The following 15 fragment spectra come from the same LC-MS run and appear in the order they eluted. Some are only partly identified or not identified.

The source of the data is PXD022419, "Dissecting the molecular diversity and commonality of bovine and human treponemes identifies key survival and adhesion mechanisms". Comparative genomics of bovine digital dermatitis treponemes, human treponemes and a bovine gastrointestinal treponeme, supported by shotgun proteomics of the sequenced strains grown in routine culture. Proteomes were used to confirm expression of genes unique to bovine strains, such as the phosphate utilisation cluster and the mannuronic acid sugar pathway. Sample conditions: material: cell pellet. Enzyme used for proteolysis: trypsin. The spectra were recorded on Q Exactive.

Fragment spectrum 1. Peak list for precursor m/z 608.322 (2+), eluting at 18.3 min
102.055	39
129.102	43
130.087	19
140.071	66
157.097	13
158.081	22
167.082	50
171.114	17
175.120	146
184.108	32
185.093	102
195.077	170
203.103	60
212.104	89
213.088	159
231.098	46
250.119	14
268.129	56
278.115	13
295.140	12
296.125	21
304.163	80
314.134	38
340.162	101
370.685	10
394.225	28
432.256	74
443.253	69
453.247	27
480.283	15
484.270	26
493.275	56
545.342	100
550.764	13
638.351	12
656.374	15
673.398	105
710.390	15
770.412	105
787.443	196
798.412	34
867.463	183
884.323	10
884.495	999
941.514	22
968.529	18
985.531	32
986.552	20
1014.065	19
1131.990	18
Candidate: ETTPNQLKER
Est. probability: 0.99
Other possibilities: none
Matched peaks: a(1) = 102.055, y(1) = 175.120, PN-CO internal = 184.108, a(2) = 203.103, PN internal = 212.104, b(2)-H2O = 213.088, b(2) = 231.098, y(2) = 304.163, b(3)-H2O = 314.134, PNQ internal = 340.162, y(6)++ = 394.225, y(3) = 432.256, PNQL internal = 453.247, y(8)-H2O++ = 484.270, y(8)++ = 493.275, y(4) = 545.342, y(5)-NH3 = 656.374, y(5) = 673.398, y(6)-NH3 = 770.412, y(6) = 787.443, y(7)-NH3 = 867.463, y(7) = 884.495, y(8)-NH3 = 968.529, y(8) = 985.531

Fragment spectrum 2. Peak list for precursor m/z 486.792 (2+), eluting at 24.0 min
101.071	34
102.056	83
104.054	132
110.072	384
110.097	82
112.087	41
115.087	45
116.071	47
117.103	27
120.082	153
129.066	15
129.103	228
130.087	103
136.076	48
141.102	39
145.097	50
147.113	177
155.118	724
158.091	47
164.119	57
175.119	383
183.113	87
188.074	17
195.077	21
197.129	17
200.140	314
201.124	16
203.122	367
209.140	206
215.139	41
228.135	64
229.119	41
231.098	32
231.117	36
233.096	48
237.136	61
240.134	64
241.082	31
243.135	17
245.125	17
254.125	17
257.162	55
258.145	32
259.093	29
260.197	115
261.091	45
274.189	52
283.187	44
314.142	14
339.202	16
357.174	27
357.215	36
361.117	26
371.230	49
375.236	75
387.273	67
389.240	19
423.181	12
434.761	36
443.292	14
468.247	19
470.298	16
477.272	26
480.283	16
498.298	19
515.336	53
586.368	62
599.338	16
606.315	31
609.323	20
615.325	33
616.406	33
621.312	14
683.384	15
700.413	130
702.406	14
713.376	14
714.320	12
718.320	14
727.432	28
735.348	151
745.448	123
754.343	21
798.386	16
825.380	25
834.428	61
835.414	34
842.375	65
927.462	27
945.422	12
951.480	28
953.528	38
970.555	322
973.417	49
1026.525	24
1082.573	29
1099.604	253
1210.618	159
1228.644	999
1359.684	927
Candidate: NIEKVEIK
Est. probability: 0.90
Other possibilities: none
Matched peaks: Imm-E = 102.056, y(1)-H2O = 129.103, y(1)-NH3 = 130.087, y(1) = 147.113, a(2) = 200.140, b(2) = 228.135, y(2) = 260.197, b(3) = 357.174, y(3)-H2O = 371.230, y(3) = 389.240, b(4)-NH3 = 468.247, y(4)-H2O = 470.298, y(5) = 616.406, y(6)-H2O = 727.432, y(6) = 745.448

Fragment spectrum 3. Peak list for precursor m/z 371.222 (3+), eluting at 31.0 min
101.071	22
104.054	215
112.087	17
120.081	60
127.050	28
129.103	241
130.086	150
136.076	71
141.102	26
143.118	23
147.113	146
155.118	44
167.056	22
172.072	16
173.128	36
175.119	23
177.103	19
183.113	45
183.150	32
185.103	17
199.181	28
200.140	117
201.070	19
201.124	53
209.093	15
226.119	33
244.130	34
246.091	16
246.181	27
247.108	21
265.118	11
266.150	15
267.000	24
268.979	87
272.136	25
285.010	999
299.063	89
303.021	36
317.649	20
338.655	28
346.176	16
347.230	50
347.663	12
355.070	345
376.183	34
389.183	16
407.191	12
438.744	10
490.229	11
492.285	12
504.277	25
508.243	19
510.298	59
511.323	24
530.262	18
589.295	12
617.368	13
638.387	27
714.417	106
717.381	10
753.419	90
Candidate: LLGNPLKNDK
Est. probability: 0.90
Other possibilities: none
Matched peaks: y(1)-H2O = 129.103, y(1)-NH3 = 130.086, y(1) = 147.113, a(2) = 199.181, y(2)-H2O = 244.130, y(3) = 376.183, y(4) = 504.277, y(5) = 617.368, y(6) = 714.417

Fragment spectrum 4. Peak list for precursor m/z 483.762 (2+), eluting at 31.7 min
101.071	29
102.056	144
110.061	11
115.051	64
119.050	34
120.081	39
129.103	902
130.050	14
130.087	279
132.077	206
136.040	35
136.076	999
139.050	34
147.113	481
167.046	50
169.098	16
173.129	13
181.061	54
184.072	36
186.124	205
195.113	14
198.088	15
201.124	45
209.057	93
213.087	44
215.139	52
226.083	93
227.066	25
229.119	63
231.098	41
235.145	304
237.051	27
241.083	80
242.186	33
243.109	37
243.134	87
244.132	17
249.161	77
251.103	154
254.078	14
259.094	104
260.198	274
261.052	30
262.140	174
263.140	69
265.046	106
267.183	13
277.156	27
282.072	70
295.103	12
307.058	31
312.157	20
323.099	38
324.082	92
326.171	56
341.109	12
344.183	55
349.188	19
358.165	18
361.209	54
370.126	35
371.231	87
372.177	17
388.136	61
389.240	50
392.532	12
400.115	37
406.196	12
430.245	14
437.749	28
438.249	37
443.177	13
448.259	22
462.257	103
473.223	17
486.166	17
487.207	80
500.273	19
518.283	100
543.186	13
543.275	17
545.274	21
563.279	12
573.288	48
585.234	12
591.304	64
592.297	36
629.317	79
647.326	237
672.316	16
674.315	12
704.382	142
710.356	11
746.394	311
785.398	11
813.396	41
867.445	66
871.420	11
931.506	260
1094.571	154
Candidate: VYIETVDK
Est. probability: 0.99
Other possibilities: none
Matched peaks: Imm-E = 102.056, y(1)-H2O = 129.103, y(1)-NH3 = 130.087, Imm-Y = 136.076, y(1) = 147.113, a(2) = 235.145, y(2)-H2O = 244.132, y(2) = 262.140, b(2) = 263.140, y(3)-NH3 = 344.183, y(3) = 361.209, YIE internal = 406.196, y(4) = 462.257, y(5)-H2O = 573.288, y(5) = 591.304, y(6) = 704.382, y(7) = 867.445
Probably mixed in: NQDYGKVEEEIK (3+), giving b(2) = 243.109, y(2) = 260.198, y(3) = 389.240, y(4) = 518.283, y(5) = 647.326, y(6) = 746.394, y(8) = 931.506, y(9) = 1094.571

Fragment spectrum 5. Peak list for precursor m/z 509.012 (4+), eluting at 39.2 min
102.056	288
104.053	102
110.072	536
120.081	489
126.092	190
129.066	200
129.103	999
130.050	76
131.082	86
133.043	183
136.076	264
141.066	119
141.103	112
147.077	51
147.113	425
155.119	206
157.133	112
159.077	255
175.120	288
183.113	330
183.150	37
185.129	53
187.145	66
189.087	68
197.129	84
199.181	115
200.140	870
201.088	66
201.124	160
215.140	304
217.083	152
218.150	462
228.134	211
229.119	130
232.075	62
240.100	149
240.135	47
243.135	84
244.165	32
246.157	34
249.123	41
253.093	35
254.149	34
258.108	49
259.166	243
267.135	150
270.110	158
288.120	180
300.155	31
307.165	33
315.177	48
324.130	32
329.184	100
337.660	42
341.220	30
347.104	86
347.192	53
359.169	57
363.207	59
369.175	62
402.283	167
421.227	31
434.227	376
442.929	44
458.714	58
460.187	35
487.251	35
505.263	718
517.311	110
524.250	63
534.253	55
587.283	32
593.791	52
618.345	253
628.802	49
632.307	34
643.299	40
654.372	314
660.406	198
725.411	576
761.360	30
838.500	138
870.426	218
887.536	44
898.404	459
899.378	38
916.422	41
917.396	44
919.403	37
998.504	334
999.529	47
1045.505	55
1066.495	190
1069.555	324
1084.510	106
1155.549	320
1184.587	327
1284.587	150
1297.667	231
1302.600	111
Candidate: EQKYTEHVSAEILASEAK
Est. probability: 0.99
Other possibilities: none
Matched peaks: a(1) = 102.056, Imm-H = 110.072, y(1)-H2O = 129.103, Imm-Y = 136.076, y(1) = 147.113, y(2)-H2O = 200.140, y(2)-NH3 = 201.124, y(2) = 218.150, b(2)-H2O = 240.100, b(2) = 258.108, SAE-H2O internal = 270.110, SAE internal = 288.120, y(3)-H2O = 329.184, y(3) = 347.192, b(3)-NH3 = 369.175, y(4) = 434.227, b(7)++ = 458.714, y(5)-H2O = 487.251, y(5) = 505.263, b(10)++ = 587.283, y(6) = 618.345, b(5)-H2O = 632.307, b(7)-H2O = 898.404, b(7) = 916.422, b(9)-H2O = 1084.510, b(10)-H2O = 1155.549, b(11)-H2O = 1284.587, b(11) = 1302.600

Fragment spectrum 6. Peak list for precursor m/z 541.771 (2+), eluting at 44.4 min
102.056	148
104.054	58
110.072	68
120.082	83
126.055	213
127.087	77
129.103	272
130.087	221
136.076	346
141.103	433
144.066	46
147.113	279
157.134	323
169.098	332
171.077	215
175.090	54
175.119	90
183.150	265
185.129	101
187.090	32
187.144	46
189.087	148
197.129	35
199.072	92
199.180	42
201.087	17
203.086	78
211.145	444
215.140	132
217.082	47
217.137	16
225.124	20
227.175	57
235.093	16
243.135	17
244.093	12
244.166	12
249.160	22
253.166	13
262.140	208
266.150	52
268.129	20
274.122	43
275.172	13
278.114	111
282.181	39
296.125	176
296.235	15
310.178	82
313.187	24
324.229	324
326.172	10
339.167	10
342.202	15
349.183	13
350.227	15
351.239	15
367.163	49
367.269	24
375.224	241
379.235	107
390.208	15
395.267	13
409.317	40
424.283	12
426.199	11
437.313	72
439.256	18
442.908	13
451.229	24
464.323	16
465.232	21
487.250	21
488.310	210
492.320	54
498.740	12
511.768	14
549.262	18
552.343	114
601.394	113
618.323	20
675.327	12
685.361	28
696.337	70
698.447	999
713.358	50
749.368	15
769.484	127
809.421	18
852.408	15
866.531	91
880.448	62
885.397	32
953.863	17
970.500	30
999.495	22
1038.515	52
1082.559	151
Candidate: AMALFAESSR
Est. probability: 0.90
Other possibilities: none
Matched peaks: Imm-E = 102.056, Imm-M = 104.054, Imm-F = 120.082, a(2) = 175.090, y(1) = 175.119, b(2) = 203.086, b(3) = 274.122, y(3) = 349.183, y(5) = 549.262, y(6) = 696.337, y(7) = 809.421, y(8) = 880.448
Probably mixed in: ESPAPLILDK (2+), giving y(1) = 147.113, b(2) = 217.082, y(2) = 262.140, y(3) = 375.224, y(4) = 488.310, y(5) = 601.394, y(6) = 698.447, y(7) = 769.484, y(8) = 866.531

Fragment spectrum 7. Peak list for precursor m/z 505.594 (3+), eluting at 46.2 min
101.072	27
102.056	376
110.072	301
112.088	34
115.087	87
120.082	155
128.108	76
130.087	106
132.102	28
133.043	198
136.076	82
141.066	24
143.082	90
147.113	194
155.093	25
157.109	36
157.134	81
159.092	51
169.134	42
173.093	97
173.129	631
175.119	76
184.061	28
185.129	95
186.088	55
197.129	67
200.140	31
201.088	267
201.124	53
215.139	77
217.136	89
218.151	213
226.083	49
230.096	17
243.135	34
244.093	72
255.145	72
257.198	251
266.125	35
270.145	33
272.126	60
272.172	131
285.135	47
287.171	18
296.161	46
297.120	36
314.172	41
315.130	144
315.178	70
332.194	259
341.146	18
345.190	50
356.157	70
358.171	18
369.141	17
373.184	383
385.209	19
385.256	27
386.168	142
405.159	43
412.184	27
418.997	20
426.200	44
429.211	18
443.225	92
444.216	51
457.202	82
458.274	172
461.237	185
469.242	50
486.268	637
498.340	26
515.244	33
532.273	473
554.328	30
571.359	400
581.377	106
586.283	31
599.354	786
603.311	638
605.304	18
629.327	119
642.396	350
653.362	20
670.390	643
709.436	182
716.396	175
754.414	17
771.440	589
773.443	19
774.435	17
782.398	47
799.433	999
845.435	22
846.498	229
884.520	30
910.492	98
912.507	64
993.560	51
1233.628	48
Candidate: SIC[+57.0215]PFHQM[+15.9949]LLPR
Est. probability: 0.90
Other possibilities: none
Matched peaks: Imm-Q = 101.072, Imm-H = 110.072, Imm-R-NH3 = 112.088, Imm-F = 120.082, Imm-C(cam) = 133.043, y(1)-H2O = 157.109, a(2) = 173.129, y(1) = 175.119, b(2) = 201.124, y(2)-NH3 = 255.145, y(2) = 272.172, y(3) = 385.256, y(4) = 498.340, y(5)-CH4SO = 581.377, y(6)-CH4SO = 709.436, y(6) = 773.443, y(7)-CH4SO = 846.498, y(7) = 910.492, y(8)-CH4SO = 993.560
Probably mixed in: RSELLAELAAENAK (3+), giving y(1) = 147.113, y(2) = 218.151, y(3) = 332.194, b(3) = 373.184, y(4) = 461.237, b(4) = 486.268, y(5) = 532.273, b(5) = 599.354, y(6) = 603.311, b(6) = 670.390, y(7) = 716.396, b(7) = 799.433, y(8) = 845.435

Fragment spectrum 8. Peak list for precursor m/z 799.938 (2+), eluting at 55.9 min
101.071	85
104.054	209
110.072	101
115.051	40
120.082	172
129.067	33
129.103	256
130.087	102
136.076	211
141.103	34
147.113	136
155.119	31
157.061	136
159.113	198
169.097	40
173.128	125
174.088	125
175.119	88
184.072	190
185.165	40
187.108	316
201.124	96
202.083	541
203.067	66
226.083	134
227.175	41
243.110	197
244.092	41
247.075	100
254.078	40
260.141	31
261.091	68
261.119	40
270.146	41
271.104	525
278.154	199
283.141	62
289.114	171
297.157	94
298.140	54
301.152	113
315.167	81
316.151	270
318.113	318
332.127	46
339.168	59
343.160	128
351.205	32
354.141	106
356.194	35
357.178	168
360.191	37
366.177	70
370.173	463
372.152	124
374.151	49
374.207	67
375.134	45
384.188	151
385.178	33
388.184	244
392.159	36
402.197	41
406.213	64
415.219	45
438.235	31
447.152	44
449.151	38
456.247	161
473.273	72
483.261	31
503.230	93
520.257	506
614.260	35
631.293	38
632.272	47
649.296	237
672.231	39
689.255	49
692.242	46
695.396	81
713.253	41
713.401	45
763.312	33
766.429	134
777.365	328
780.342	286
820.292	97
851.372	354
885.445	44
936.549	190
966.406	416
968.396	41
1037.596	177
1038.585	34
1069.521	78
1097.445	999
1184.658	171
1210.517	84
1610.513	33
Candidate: SDIVFTGIAAHLGAAR
Est. probability: 0.90
Other possibilities: none
Matched peaks: Imm-H = 110.072, Imm-F = 120.082, y(1) = 175.119, b(2) = 203.067, b(3)-H2O = 298.140, b(3) = 316.151, b(4) = 415.219, y(7) = 695.396, y(8) = 766.429, y(11) = 1037.596, y(12) = 1184.658
Probably mixed in: VSNSIMDAMENQMK (2+), giving y(1) = 147.113, b(2) = 187.108, y(2) = 278.154, b(3) = 301.152, b(4) = 388.184, y(3) = 406.213, y(4) = 520.257, y(5) = 649.296, y(6) = 780.342, y(7) = 851.372, y(8) = 966.406, y(9) = 1097.445

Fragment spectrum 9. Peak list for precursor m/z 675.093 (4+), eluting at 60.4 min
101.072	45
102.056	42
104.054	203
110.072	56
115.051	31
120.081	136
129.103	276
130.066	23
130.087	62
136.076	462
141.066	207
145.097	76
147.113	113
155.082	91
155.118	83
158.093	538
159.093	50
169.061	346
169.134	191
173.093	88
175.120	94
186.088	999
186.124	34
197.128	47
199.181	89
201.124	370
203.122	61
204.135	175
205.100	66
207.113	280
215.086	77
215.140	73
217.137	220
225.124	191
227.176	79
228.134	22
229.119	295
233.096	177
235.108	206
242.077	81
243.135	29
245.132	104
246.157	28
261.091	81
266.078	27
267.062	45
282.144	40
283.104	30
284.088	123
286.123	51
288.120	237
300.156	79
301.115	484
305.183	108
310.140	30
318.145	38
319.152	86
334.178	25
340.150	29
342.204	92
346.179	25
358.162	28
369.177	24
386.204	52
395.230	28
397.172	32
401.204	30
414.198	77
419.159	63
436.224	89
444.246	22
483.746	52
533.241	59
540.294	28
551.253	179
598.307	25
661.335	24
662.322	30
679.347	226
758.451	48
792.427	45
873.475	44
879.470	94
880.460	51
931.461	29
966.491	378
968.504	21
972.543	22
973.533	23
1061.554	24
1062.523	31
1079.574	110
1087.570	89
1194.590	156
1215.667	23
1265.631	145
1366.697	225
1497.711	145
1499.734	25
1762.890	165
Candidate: AYVMEIDLPGYTEKDVDLNLKDR
Est. probability: 0.90
Other possibilities: none
Matched peaks: Imm-E = 102.056, Imm-M = 104.054, Imm-Y = 136.076, y(1)-NH3 = 158.093, y(1) = 175.120, a(2) = 207.113, b(2) = 235.108, b(3) = 334.178, y(6) = 758.451, y(7) = 873.475, y(8) = 972.543, y(9) = 1087.570, y(10) = 1215.667, y(15) = 1762.890
Probably mixed in: NADIIMTADLSSIKDMTGK (3+), giving y(1) = 147.113, b(2) = 186.088, y(2) = 204.135, b(3) = 301.115, y(3) = 305.183, b(4) = 414.198, y(4) = 436.224, y(6) = 679.347, y(7) = 792.427, y(9) = 966.491, y(10) = 1079.574, y(12) = 1265.631

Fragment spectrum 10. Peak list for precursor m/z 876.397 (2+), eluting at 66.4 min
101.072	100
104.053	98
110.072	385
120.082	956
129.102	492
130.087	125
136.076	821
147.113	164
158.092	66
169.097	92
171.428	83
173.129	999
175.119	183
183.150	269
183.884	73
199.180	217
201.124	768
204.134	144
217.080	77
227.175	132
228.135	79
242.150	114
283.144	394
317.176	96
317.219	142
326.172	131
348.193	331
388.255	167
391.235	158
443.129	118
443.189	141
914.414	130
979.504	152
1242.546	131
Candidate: TVFYFDESEMDALGK
Est. probability: 0.90
Other possibilities: none
Matched peaks: Imm-M = 104.053, Imm-F = 120.082, y(1)-H2O = 129.102, y(1)-NH3 = 130.087, Imm-Y = 136.076, y(1) = 147.113, a(2) = 173.129, b(2) = 201.124, y(2) = 204.134, ES internal = 217.080, ALG internal = 242.150, y(3) = 317.219, b(3) = 348.193, y(4) = 388.255

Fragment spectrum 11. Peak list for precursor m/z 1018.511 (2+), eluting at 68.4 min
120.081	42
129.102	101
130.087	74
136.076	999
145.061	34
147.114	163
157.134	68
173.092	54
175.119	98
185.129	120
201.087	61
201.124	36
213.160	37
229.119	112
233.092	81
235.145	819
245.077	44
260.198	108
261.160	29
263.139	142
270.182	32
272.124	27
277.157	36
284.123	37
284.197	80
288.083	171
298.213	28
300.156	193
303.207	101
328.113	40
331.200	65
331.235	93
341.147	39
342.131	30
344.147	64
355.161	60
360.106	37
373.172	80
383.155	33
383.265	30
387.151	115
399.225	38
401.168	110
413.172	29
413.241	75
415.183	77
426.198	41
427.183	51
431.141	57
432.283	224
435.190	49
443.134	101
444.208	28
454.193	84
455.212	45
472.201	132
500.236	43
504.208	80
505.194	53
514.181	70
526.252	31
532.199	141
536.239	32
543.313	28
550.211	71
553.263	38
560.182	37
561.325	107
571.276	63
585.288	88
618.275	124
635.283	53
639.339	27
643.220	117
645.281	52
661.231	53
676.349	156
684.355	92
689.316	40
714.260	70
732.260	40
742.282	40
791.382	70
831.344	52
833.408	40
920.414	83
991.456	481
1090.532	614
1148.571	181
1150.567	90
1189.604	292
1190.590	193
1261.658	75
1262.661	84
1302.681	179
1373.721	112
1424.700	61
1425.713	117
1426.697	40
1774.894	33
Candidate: YVGDDLALVVAEDDETALK
Est. probability: 0.99
Other possibilities: none
Matched peaks: y(1)-H2O = 129.102, y(1)-NH3 = 130.087, Imm-Y = 136.076, y(1) = 147.114, LA-CO internal = 157.134, TA internal = 173.092, LA internal = 185.129, AE internal = 201.087, DL-CO internal = 201.124, LV internal = 213.160, DL internal = 229.119, a(2) = 235.145, ED internal = 245.077, y(2) = 260.198, b(2) = 263.139, VVA internal = 270.182, VGD internal = 272.124, ALV internal = 284.197, GDD internal = 288.083, LAL internal = 298.213, DLA internal = 300.156, y(3) = 331.235, DDL internal = 344.147, EDD internal = 360.106, ALVV internal = 383.265, VGDD internal = 387.151, VVAE internal = 399.225, GDDL internal = 401.168, DLAL internal = 413.241, DDLA internal = 415.183, AEDD internal = 431.141, y(4) = 432.283, b(4) = 435.190, b(5)-H2O = 532.199, y(5)-H2O = 543.313, b(5) = 550.211, y(5) = 561.325, b(6)-H2O = 645.281, y(6) = 676.349, y(7) = 791.382, y(8) = 920.414, y(9) = 991.456, y(10) = 1090.532, y(11) = 1189.604, y(12) = 1302.681, y(13) = 1373.721

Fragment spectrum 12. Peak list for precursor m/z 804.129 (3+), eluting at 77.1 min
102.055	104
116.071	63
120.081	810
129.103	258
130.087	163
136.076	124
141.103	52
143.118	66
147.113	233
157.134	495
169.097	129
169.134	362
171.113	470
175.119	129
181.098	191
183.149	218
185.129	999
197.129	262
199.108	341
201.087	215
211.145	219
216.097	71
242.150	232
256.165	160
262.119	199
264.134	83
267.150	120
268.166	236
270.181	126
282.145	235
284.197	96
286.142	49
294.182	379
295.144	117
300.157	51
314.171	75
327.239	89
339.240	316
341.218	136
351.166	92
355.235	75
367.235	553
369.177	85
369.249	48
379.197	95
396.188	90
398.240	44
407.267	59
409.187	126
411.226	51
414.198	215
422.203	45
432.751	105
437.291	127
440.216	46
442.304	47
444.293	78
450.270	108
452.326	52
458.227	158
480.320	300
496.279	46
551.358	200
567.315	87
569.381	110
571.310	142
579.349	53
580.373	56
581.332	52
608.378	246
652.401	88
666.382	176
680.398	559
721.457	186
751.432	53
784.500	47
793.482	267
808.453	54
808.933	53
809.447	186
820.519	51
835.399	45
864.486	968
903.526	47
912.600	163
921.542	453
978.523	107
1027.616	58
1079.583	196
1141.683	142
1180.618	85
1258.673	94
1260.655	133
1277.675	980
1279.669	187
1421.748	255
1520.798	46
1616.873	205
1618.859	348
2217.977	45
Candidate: IAEPLGVIAGIVPTTNPTSTAIFK
Est. probability: 0.99
Other possibilities: none
Matched peaks: Imm-E = 102.055, Imm-F = 120.081, y(1)-H2O = 129.103, y(1)-NH3 = 130.087, LG-CO internal = 143.118, y(1) = 147.113, a(2) = 157.134, VP-CO internal = 169.134, LG internal = 171.113, PT-H2O internal = 181.098, PL-CO internal = 183.149, b(2) = 185.129, VP internal = 197.129, PT internal = 199.108, AE internal = 201.087, PL internal = 211.145, TN internal = 216.097, IAG internal = 242.150, PLG internal = 268.166, LGV internal = 270.181, PTT-H2O internal = 282.145, VIA internal = 284.197, PTS internal = 286.142, y(2) = 294.182, PTT internal = 300.157, b(3) = 314.171, GVIA internal = 341.218, IAGI internal = 355.235, PLGV internal = 367.235, y(3) = 407.267, b(4) = 411.226, PTTN internal = 414.198, y(8)++ = 432.751, PTSTA internal = 458.227, PLGVI internal = 480.320, PLGVIA internal = 551.358, PTSTAI internal = 571.310, y(5) = 579.349, b(6) = 581.332, a(7) = 652.401, y(6) = 666.382, b(7) = 680.398, b(8) = 793.482, y(16)++ = 809.447, y(8) = 864.486, b(10)-H2O = 903.526, b(10) = 921.542, y(9) = 978.523, y(10) = 1079.583, y(11) = 1180.618, y(12)-NH3 = 1260.655, y(12) = 1277.675

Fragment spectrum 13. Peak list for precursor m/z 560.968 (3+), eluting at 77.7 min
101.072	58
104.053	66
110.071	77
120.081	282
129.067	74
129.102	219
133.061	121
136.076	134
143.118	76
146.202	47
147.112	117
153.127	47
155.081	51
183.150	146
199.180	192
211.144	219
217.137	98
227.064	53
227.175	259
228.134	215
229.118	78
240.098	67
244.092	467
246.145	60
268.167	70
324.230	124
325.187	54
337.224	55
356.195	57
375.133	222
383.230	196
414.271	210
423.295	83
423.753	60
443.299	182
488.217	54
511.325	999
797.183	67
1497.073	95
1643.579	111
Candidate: DQMLNPLNMLPPGLK
Est. probability: 0.90
Other possibilities: none
Matched peaks: Imm-Q = 101.072, Imm-M = 104.053, y(1)-H2O = 129.102, y(1) = 147.112, b(2)-NH3 = 227.064, b(2) = 244.092, PGL internal = 268.167, LNP internal = 325.187, b(3) = 375.133, y(4) = 414.271, b(4) = 488.217, y(5) = 511.325

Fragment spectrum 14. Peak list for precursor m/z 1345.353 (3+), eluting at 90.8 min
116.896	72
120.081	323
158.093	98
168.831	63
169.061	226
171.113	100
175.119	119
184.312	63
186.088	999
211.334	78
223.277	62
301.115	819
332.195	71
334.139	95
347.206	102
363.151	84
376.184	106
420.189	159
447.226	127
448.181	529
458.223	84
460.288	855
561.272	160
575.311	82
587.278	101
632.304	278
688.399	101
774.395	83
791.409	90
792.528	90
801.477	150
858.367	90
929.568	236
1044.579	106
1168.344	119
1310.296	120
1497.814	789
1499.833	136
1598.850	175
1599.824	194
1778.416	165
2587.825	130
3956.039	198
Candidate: NADFIAVGEDIANTAFTNELTEVTPELNDKILDLATR
Est. probability: 0.90
Other possibilities: none
Matched peaks: Imm-F = 120.081, a(2) = 158.093, b(2)-NH3 = 169.061, AV internal = 171.113, y(1) = 175.119, b(2) = 186.088, b(3) = 301.115, FIA internal = 332.195, ADF internal = 334.139, y(3) = 347.206, DFI internal = 376.184, a(4) = 420.189, ADFI internal = 447.226, b(4) = 448.181, TNEL internal = 458.223, y(4) = 460.288, b(5) = 561.272, y(5) = 575.311, b(6) = 632.304, y(6) = 688.399, y(7) = 801.477, y(8) = 929.568, y(13) = 1497.814, y(14) = 1598.850

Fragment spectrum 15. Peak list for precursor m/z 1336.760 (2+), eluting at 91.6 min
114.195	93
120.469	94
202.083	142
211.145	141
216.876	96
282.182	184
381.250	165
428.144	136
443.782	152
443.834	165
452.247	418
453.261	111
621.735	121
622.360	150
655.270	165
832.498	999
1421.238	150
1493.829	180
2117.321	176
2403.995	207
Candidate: INSNNELIGIIGLGYVGLPLAVSFAK
Est. probability: 0.60
Other possibilities: something unlisted (0.40)
Matched peaks: NS internal = 202.083, LP internal = 211.145, PLA internal = 282.182, GLPL internal = 381.250, y(4) = 452.247, y(6) = 622.360, b(6)-NH3 = 655.270, y(8) = 832.498